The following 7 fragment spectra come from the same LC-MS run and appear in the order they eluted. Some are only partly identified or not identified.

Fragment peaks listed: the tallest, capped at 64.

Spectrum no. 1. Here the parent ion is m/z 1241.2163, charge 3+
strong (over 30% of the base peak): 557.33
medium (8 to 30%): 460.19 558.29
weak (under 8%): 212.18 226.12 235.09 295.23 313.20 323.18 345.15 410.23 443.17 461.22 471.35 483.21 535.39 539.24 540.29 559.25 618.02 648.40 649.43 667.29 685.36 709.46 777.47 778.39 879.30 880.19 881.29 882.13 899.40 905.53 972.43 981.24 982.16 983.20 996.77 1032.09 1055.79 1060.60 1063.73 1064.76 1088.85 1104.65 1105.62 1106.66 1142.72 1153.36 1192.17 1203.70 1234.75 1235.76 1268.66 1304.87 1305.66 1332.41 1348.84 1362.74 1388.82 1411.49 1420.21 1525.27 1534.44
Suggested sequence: RQLHIEGASLELS[Phospho]DDDTESKTSDVNDTQPPQSE
Confidence: unlikely
Also possible: RQLHIEGASLELSDDDTES[Phospho]KTSDVNDTQPPQSE (unlikely); RQLHIEGASLELSDDDT[Phospho]ESKTSDVNDTQPPQSE (unlikely); RQLHIEGASLELSDDDTESKTS[Phospho]DVNDTQPPQSE (unlikely)
Localization is not certain.
Precursor neutral mass: 3720.627 Da
Matched peaks for the leading candidate:
ion	m/z
y4	460.19
y4 isotope	461.22
b4	535.39
y5-18	539.24
y5	557.33
y5 isotope	558.29
b11^2	618.02
b5	648.40
b5 isotope	649.43
b6	777.47
b6 isotope	778.39
b8	905.53
b10	1105.62
b10 isotope	1106.66
b21^2	1203.70
b11	1234.75
b28-98^2	1534.44

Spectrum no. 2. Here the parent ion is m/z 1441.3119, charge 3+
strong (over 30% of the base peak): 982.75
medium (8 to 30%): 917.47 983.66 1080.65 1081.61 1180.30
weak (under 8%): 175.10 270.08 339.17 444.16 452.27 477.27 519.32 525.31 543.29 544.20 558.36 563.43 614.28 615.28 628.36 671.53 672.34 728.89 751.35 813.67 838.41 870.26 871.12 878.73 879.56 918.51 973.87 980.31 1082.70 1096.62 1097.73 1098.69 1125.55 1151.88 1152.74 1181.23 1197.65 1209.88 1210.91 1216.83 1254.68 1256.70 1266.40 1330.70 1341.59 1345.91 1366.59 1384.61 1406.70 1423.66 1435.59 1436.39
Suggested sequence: SSISSVLKDPDSNPYSLLDNTESDQTADTDASESHHSTNR with an M+1 precursor
Confidence: possible
Also possible: SSISSVLKDPDSNPYSLLDNTESDQ[Deamidated]TADTDASESHHSTNR (unlikely); SSISSVLKDPDSNPYSLLDN[Deamidated]TESDQTADTDASESHHSTNR (unlikely)
Precursor neutral mass: 4320.914 Da (M+1 peak)
Matched peaks for the leading candidate:
ion	m/z
y4	477.27
b6-18	543.29
b6-18 isotope	544.20
y10^2	563.43
y5	614.28
y5 isotope	615.28
y12^2	671.53
b9	917.47
b9 isotope	918.51
y10	1125.55
y22^2	1209.88

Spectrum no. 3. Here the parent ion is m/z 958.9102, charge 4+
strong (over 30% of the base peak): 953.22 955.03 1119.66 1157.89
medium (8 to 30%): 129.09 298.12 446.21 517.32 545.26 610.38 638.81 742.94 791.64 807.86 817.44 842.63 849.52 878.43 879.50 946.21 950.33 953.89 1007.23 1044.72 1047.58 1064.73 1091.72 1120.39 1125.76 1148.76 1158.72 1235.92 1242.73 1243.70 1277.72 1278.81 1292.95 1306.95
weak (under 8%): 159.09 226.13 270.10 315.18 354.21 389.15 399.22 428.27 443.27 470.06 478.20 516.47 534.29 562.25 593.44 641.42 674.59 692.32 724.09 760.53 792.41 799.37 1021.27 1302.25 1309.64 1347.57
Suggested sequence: KVDVDEYDENKFVDEEDGGDGQAGPDEGEVDSCLR with an M+2 precursor
Confidence: probable
Chemical formula: C157H236N42O68S | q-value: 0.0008 | Precursor neutral mass: 3831.612 Da (M+2 peak) | Stretches of unproven order: K1-Y7, D8-V13, D14-Q22, P25-D26, G28-E29, S32-R35
Matched peaks:
ion	m/z
a3	315.18
y4	478.20
y5	593.44
y11^2	610.38
y12^2	638.81
y6	692.32
b13^2	791.64
b7	849.52
y8	878.43
y8 isotope	879.50
prec-18^4	953.89
y9	1007.23
y22^2	1125.76
y32-18^3 or y32-17^3	1157.89
b22^2	1242.73
b24^2	1306.95
y13	1347.57

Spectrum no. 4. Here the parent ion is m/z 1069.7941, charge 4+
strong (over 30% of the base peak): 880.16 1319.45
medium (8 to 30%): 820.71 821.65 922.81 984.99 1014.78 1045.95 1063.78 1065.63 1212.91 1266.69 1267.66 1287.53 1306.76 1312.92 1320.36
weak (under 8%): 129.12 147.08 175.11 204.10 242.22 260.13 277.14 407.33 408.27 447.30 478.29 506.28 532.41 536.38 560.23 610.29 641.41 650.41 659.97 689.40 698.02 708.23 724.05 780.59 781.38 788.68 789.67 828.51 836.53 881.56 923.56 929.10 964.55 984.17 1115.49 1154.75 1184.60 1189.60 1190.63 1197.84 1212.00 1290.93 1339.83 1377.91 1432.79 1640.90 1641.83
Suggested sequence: IQVHYYEDGNVQLVSHKDIQDSLTVSNEVQTAKEFIK with an M+1 precursor
Confidence: likely
Also possible: IQVHYYEDGNVQLVSHKDIQ[Deamidated]DSLTVSNEVQTAKEFIK (unlikely)
A deamidated peptide is hard to tell from a heavier isotope of the unmodified one.
Precursor neutral mass: 4275.147 Da (M+1 peak)
Matched peaks for the leading candidate:
ion	m/z
y1-18	129.12
y1	147.08
y2	260.13
y3	407.33
b4	478.29
y9^2	532.41
y4	536.38
b10^2	610.29
b5	641.41
b11^2	659.97
b12^2	724.05
b13^2	780.59
y7	836.53
b24-18^3 or b24-17^3	922.81
y8	964.55
y9 or b18^2	1063.78
y33^3	1266.69
y11	1306.76
b25-18^2	1432.79
b14-18	1640.90

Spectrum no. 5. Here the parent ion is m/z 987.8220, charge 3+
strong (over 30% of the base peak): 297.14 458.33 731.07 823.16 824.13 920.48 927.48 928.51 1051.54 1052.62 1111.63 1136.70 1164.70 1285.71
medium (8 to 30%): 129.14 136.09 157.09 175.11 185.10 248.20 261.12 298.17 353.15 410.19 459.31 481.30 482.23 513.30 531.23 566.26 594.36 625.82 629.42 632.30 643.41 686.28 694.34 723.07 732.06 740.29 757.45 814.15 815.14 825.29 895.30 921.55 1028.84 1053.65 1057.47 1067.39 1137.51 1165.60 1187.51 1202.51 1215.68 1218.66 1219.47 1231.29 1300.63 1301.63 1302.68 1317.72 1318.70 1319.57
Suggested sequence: M[Dioxidation]GQLGLGNQTDAVPSPAQIMYNGQPITK
Confidence: unlikely
Precursor neutral mass: 2960.444 Da
Matched peaks:
ion	m/z
y1-18	129.14
imm(Y)	136.09
y2	248.20
y4	458.33
y4 isotope	459.31
b6	632.30
y6	643.41
y13^2	731.07
y7	757.45
y15^2	823.16
y8	920.48
y8 isotope	921.55
y9	1051.54
y9 isotope	1052.62
y10	1164.70
b12	1218.66
b13-17	1300.63
b13	1317.72
b13 isotope	1318.70

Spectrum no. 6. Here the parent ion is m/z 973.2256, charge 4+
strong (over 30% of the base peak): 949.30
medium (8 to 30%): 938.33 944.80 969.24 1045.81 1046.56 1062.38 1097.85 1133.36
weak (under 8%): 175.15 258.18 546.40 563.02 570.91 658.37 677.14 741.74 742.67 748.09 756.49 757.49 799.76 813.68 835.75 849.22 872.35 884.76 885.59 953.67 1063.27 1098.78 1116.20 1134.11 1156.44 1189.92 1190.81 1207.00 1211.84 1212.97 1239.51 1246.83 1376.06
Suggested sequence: RTS[Phospho]SEDLRDATSLLAAGEGGLLDEVEPLRPDELER
Confidence: possible
Also possible: RTSS[Phospho]EDLRDATSLLAAGEGGLLDEVEPLRPDELER (unlikely)
Localization is not certain.
Precursor neutral mass: 3888.873 Da
Matched peaks for the leading candidate:
ion	m/z
y1	175.15
b2	258.18
b6-98	658.37
y12^2	741.74
b15-98^2	799.76
b14^2	813.68
b15^2	849.22
b16^2	884.76
y17^2	969.24
y29^3	1045.81
y19^2	1062.38
y20^2	1097.85
y21^2	1133.36
b23-98^2	1156.44
y22^2	1189.92

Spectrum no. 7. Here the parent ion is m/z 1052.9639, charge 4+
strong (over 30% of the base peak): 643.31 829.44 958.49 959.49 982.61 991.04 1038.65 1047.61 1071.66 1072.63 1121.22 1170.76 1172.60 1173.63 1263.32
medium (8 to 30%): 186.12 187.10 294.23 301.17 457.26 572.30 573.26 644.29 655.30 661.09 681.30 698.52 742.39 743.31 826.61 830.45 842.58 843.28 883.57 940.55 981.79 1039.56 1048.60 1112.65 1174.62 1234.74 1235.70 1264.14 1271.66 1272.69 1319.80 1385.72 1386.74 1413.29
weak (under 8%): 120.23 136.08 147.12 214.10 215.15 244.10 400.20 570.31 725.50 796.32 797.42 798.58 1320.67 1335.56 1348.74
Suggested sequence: DQGSRHDSEQDNS[Phospho]DNNTIFVQGLGENVTIESVADYFK
Confidence: unlikely
Also possible: DQGSRHDS[Phospho]EQDNSDNNTIFVQGLGENVTIESVADYFK (unlikely); DQGS[Phospho]RHDSEQDNSDNNTIFVQGLGENVTIESVADYFK (unlikely); DQGSRHDSEQDNSDNNT[Phospho]IFVQGLGENVTIESVADYFK (unlikely)
Localization is not certain.
Precursor neutral mass: 4207.826 Da
Matched peaks for the leading candidate:
ion	m/z
imm(F)	120.23
imm(Y)	136.08
y1	147.12
b2	244.10
y2	294.23
b3	301.17
y3	457.26
y4	572.30
y4 isotope	573.26
y5	643.31
y5 isotope	644.29
b6	681.30
y6-17	725.50
y6	742.39
y6 isotope	743.31
b7	796.32
b14^2	826.61
y7	829.44
y7 isotope	830.45
b22^3	842.58
b15^2	883.57
b16^2 or y8-18	940.55
y8	958.49
y8 isotope	959.49
b17^2	991.04
b18-18^2	1038.65
b18^2	1047.61
y9	1071.66
y9 isotope	1072.63
b19^2	1121.22
b20^2	1170.76
y10	1172.60
y10 isotope	1173.63
b21^2	1234.74
b22^2	1263.32
y11	1271.66
y11 isotope	1272.69
b23^2	1319.80
y12	1385.72
y12 isotope	1386.74

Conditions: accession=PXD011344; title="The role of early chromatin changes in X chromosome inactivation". Sample species: Mus musculus. The sample: strain: TX1072 female embryonic stem cell line or derived clone; material: embryonic stem cell nuclear extract; extract: anti-FLAG immunoprecipitation, on-bead digest. Proteins were proteolysed with trypsin. Fragmentation by HCD; spectra measured on Orbitrap Fusion. Fragments were measured at unit resolution, so match them within 0.5 m/z.